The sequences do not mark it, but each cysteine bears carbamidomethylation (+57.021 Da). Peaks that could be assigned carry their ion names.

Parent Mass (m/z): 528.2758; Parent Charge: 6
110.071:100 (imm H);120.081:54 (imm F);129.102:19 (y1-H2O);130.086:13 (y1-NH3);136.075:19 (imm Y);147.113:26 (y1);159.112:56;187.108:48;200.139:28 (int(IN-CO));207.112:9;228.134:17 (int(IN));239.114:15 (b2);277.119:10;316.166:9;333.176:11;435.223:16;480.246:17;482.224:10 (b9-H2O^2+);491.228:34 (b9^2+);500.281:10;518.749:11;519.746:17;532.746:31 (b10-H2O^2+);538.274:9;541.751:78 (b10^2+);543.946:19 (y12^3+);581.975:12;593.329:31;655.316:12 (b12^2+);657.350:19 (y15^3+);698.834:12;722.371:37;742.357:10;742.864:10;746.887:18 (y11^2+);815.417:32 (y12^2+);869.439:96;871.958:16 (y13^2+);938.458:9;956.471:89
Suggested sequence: HTNATARDNTINLIHTFRDYLHYHIK (prob. 90%)
PTMs: none | Calculated mass: 3163.6064 Da | Mass error: +1.5 ppm | Matched intensity: 51% | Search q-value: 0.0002 | Protein match: Actin-related protein 2/3 complex subunit 2 (Arpc2, Q9CVB6) | Taxon: Mus musculus | Order not fixed by the main ion series: H1-T2, N3-N9, T16-I25
Further peaks fit a co-eluting peptide: VSFELFADK, charge 2, m/z 528.27; its peaks: 187.108 is b2 | 333.176 is y3 | 480.246 is y4 | 593.329 is y5 | 722.371 is y6 | 869.439 is y7 | 956.471 is y8

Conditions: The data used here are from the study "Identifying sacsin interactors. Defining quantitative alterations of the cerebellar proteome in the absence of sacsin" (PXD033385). The study covers Homo sapiens and Mus musculus. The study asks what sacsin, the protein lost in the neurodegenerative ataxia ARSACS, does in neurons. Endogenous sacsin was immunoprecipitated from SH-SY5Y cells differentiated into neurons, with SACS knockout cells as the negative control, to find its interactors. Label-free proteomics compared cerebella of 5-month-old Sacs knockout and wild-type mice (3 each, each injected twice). The proteins were cleaved with trypsin. Dissociation method: HCD.